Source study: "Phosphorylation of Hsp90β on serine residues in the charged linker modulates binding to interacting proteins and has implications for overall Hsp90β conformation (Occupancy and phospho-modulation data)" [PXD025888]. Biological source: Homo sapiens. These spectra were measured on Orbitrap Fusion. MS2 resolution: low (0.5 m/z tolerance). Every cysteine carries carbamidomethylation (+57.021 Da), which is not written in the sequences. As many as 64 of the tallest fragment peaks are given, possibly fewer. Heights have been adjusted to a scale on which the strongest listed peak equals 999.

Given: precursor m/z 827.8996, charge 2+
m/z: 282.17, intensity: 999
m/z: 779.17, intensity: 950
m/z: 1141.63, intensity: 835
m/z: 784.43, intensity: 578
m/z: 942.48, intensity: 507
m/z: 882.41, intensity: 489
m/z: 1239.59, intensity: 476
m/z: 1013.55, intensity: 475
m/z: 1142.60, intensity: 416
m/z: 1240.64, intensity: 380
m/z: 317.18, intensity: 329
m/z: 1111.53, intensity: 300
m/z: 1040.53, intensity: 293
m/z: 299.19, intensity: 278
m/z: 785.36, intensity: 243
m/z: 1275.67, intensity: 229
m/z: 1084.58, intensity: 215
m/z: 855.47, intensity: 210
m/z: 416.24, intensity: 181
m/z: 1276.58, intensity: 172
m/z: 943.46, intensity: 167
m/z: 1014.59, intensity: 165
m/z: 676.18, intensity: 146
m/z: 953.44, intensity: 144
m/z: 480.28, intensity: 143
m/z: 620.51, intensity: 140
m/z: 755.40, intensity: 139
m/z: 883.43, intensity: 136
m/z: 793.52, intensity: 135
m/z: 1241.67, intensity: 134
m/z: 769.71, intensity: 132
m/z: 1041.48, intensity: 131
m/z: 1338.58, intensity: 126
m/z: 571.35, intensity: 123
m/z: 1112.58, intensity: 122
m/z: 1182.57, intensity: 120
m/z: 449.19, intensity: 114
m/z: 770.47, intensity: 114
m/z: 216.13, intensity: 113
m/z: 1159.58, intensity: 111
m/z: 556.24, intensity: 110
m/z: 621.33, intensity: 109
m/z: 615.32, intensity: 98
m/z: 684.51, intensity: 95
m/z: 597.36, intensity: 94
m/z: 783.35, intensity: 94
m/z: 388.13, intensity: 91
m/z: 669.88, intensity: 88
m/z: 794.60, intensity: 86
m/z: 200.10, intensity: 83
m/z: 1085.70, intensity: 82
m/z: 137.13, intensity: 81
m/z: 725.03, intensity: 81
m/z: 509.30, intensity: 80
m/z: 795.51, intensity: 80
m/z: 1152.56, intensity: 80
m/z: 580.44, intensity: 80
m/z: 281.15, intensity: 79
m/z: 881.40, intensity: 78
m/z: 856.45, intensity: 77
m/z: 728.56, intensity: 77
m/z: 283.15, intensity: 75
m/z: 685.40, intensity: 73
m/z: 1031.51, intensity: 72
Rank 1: TSQVGAASAPAK(+8.01)ES(+79.97)PR(+10.01) - very strong
Chemical formula: C52[13C]12H110N15[15N]6O27P
Error: +0.3 ppm
Explained intensity: 81%
Protein match: Treacle protein (TCOF1, Q13428)
Protein positions: 368-383
Precursor neutral mass: 1653.785 Da
Stretches of unproven order: T1-Q3, A11-E13, P15-R16
Peak annotations:
m/z: 282.17, intensity: 999, ann: y2
m/z: 779.17, intensity: 950, ann: precursor-H3PO4++
m/z: 1141.63, intensity: 835, ann: y12-H3PO4
m/z: 784.43, intensity: 578, ann: y7-H3PO4
m/z: 942.48, intensity: 507, ann: y9-H3PO4
m/z: 882.41, intensity: 489, ann: y7
m/z: 1239.59, intensity: 476, ann: y12
m/z: 1013.55, intensity: 475, ann: y10-H3PO4
m/z: 1142.60, intensity: 416, ann: y12-H3PO4 13C
m/z: 1240.64, intensity: 380, ann: ?
m/z: 317.18, intensity: 329, ann: b3
m/z: 1111.53, intensity: 300, ann: y10
m/z: 1040.53, intensity: 293, ann: y9
m/z: 299.19, intensity: 278, ann: b3-H2O
m/z: 785.36, intensity: 243, ann: y6
m/z: 1275.67, intensity: 229, ann: b14-H3PO4
m/z: 1084.58, intensity: 215, ann: y11-H3PO4
m/z: 855.47, intensity: 210, ann: y8-H3PO4
m/z: 416.24, intensity: 181, ann: b4
m/z: 1276.58, intensity: 172, ann: b14-H3PO4 13C
m/z: 943.46, intensity: 167, ann: y9-H3PO4 13C
m/z: 1014.59, intensity: 165, ann: y10-H3PO4 13C
m/z: 676.18, intensity: 146, ann: ?
m/z: 953.44, intensity: 144, ann: y8
m/z: 480.28, intensity: 143, ann: y4-H3PO4
m/z: 620.51, intensity: 140, ann: y12++
m/z: 755.40, intensity: 139, ann: b9-H2O
m/z: 883.43, intensity: 136, ann: y7 13C
m/z: 793.52, intensity: 135, ann: ?
m/z: 1241.67, intensity: 134, ann: ?
m/z: 769.71, intensity: 132, ann: ?
m/z: 1041.48, intensity: 131, ann: y9 13C
m/z: 1338.58, intensity: 126, ann: y13
m/z: 571.35, intensity: 123, ann: y12-H3PO4++
m/z: 1112.58, intensity: 122, ann: y10 13C
m/z: 1182.57, intensity: 120, ann: y11
m/z: 449.19, intensity: 114, ann: y3
m/z: 770.47, intensity: 114, ann: ?
m/z: 216.13, intensity: 113, ann: ?
m/z: 1159.58, intensity: 111, ann: ?
m/z: 556.24, intensity: 110, ann: y10++
m/z: 621.33, intensity: 109, ann: ?
m/z: 615.32, intensity: 98, ann: b7
m/z: 684.51, intensity: 95, ann: ?
m/z: 597.36, intensity: 94, ann: b7-H2O
m/z: 783.35, intensity: 94, ann: ?
m/z: 388.13, intensity: 91, ann: a4
m/z: 669.88, intensity: 88, ann: y13++
m/z: 794.60, intensity: 86, ann: ?
m/z: 200.10, intensity: 83, ann: ?
m/z: 1085.70, intensity: 82, ann: y11-H3PO4 13C
m/z: 137.13, intensity: 81, ann: ?
m/z: 725.03, intensity: 81, ann: y14-H2O++
m/z: 509.30, intensity: 80, ann: ?
m/z: 795.51, intensity: 80, ann: ?
m/z: 1152.56, intensity: 80, ann: ?
m/z: 580.44, intensity: 80, ann: ?
m/z: 281.15, intensity: 79, ann: ?
m/z: 881.40, intensity: 78, ann: ?
m/z: 856.45, intensity: 77, ann: y8-H3PO4 13C
m/z: 728.56, intensity: 77, ann: y15-H3PO4++
m/z: 283.15, intensity: 75, ann: ?
m/z: 685.40, intensity: 73, ann: ?
m/z: 1031.51, intensity: 72, ann: ?